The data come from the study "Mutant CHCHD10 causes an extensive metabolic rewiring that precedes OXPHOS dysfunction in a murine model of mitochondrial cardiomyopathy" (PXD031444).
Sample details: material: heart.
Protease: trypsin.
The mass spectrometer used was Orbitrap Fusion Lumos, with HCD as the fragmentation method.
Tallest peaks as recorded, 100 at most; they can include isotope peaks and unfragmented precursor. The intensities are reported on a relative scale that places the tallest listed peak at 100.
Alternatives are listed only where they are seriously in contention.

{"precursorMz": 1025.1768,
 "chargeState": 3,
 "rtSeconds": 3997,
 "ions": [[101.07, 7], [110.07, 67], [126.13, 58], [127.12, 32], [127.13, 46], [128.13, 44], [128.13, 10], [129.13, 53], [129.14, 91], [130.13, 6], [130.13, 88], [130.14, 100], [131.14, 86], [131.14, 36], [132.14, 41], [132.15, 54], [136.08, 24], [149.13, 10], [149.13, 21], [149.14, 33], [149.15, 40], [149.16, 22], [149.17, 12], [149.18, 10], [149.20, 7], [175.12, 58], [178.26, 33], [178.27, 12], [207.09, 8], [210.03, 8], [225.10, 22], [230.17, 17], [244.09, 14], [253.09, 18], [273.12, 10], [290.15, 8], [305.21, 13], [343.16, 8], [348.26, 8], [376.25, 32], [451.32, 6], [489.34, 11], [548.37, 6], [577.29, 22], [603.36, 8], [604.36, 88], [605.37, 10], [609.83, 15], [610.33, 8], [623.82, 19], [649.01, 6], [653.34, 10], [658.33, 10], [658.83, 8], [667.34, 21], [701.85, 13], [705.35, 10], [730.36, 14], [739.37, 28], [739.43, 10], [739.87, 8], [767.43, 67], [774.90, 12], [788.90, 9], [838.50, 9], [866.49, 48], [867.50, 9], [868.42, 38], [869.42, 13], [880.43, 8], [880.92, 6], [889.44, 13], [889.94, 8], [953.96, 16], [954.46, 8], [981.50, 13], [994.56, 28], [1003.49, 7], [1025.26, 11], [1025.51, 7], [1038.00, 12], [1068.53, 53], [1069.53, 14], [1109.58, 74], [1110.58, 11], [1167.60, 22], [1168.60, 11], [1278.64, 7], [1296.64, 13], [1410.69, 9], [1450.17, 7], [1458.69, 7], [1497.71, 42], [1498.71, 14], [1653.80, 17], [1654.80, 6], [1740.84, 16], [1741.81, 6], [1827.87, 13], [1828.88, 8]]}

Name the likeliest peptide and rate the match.
1. [+304.2071]-ALDYVQDHSSGVSNEVSIYQSSIDR (almost certain)

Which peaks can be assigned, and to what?
tag reporter: 130.14
tag reporter: 129.14
b3: 604.36
tag reporter: 130.13
tag reporter: 131.14
b7: 1109.58
b4: 767.43
immonium H: 110.07
tag reporter: 126.13
y1: 175.12
tag reporter: 132.15
tag reporter: 129.13
y9: 1068.53
b5: 866.49
tag reporter: 127.13
tag reporter: 128.13
y13: 1497.71
tag reporter: 132.14
y7: 868.42
tag reporter: 131.14
tag reporter: 127.12
b1: 376.25
b11++: 739.37
b6: 994.56
immonium Y: 136.08
internal HS: 225.10
y5: 577.29
y10: 1167.60
b9++: 667.34
b8++: 623.82
internal DH: 253.09
y15: 1653.80
b15++: 953.96
y16: 1740.84
internal QD: 244.09
y13 isotope: 1498.71
b11-H2O++: 730.36
y9 isotope: 1069.53
cleaved tag: 305.21
b14++: 889.44
y7 isotope: 869.42
y11: 1296.64
y17: 1827.87
b10-H2O++: 701.85
y8: 981.50
b17-H2O++: 1038.00
b7 isotope: 1110.58
y10 isotope: 1168.60
b2: 489.34
y6: 705.35
y2-NH3: 273.12
a4: 739.43
tag reporter: 128.13
b3 isotope: 605.37
b9-H2O++: 658.33
y12: 1410.69
a5: 838.50
b12++: 788.90
b5 isotope: 867.50
a1: 348.26
b14++ isotope: 889.94
b11++ isotope: 739.87
internal VQD: 343.16
b9-H2O++ isotope: 658.83
y17 isotope: 1828.88
y2: 290.15
internal HS-H2O: 207.09
b15++ isotope: 954.46
b14-H2O++: 880.43
b16++: 1003.49
y11-H2O: 1278.64
immonium Q: 101.07
tag reporter: 130.13
b14-H2O++ isotope: 880.92
y15 isotope: 1654.80

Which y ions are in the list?
y1, y2, y5, y6, y7, y8, y9, y10, y11, y12, y13, y15, y16 and y17.

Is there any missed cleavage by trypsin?
None were missed.

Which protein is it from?
Isoform 2 of Sorbin and SH3 domain-containing protein 2 (Sorbs2, Q3UTJ2-2), residues 409 to 433 (other genes whose proteins hold it: 2).